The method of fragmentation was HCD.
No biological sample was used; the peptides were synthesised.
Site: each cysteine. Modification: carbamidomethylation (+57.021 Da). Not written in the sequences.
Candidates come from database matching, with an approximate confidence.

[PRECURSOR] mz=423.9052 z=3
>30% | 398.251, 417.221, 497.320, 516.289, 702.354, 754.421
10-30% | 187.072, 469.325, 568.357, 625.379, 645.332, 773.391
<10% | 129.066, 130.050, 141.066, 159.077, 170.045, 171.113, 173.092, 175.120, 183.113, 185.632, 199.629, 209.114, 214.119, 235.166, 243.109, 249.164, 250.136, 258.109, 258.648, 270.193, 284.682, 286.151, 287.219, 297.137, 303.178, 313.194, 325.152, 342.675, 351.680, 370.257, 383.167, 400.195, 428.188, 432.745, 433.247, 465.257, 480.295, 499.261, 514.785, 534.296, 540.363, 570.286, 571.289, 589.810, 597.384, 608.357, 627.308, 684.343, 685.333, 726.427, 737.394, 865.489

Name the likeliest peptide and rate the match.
{"RLQVAGEVNQR": 0.99}

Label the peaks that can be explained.
497.320,b(4)
702.354,y(6)
398.251,b(3)
417.221,y(3)
516.289,y(4)
754.421,b(7)
469.325,a(4)
568.357,b(5)
625.379,b(6)
773.391,y(7)
187.072,internal GE
645.332,y(5)
270.193,b(2)
199.629,b(3)^2+
400.195,y(3)-NH3
303.178,y(2)
684.343,y(6)-H2O
175.120,y(1)
540.363,a(5)
284.682,b(5)^2+
685.333,y(6)-NH3
258.648,y(4)^2+
249.164,b(4)^2+
159.077,internal GE-CO
258.109,internal AGE
286.151,y(2)-NH3
726.427,a(7)
129.066,internal AG
499.261,y(4)-NH3
370.257,a(3)
342.675,y(6)-H2O^2+
480.295,b(4)-NH3
351.680,y(6)^2+
597.384,a(6)
313.194,b(6)^2+
250.136,y(4)-NH3^2+
209.114,y(3)^2+
243.109,internal NQ
171.113,internal VA
214.119,internal VN
608.357,b(6)-NH3
737.394,b(7)-NH3

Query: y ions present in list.
y1, y2, y3, y4, y5, y6 and y7.

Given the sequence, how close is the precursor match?
Using the theoretical m/z of 423.9056, one obtains an error of -0.9 ppm.